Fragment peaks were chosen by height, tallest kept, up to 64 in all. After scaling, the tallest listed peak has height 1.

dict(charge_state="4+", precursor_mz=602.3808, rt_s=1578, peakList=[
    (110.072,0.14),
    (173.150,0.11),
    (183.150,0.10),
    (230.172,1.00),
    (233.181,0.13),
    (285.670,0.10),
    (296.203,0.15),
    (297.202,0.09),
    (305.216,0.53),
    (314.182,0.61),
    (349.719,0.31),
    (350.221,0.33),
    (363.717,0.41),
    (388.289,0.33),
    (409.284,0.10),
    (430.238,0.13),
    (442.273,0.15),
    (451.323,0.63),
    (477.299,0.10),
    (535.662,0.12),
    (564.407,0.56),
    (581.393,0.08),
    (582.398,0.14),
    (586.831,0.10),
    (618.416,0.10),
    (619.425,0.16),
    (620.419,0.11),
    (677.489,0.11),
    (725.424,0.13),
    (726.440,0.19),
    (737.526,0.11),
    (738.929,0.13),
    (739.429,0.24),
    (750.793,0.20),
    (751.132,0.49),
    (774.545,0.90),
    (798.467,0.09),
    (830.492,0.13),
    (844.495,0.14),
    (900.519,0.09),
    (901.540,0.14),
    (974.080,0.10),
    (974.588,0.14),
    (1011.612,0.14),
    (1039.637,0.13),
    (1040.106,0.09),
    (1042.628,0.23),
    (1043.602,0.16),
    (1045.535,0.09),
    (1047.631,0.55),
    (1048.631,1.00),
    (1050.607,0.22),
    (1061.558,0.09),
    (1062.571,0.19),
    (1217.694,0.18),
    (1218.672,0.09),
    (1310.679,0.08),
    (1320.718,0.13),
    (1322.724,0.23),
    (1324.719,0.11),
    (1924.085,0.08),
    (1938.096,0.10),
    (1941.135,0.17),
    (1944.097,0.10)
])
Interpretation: (tmtpro)-K(tmtpro)SESC(cam)K(tmtpro)PILK(tmtpro)
ID confidence: secure
Alternative assignments: none close
Molecular formula: C83[13C]28H192N18[15N]8O28S; Precursor mass error: +4.9 ppm; Matched intensity: 21%; Bonds covered: 6 of 9; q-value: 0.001; Observed mass: 2405.494 Da
What each peak is: 774.545 = y(4); 451.323 = y(1); 564.407 = y(2); 305.216 = intact tag; 677.489 = y(3); 737.526 = b(1); 477.299 = b(3)(2+)

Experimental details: The sample derives from Mus musculus. For digestion, trypsin was used. Acquisition instrument: Orbitrap Fusion Lumos.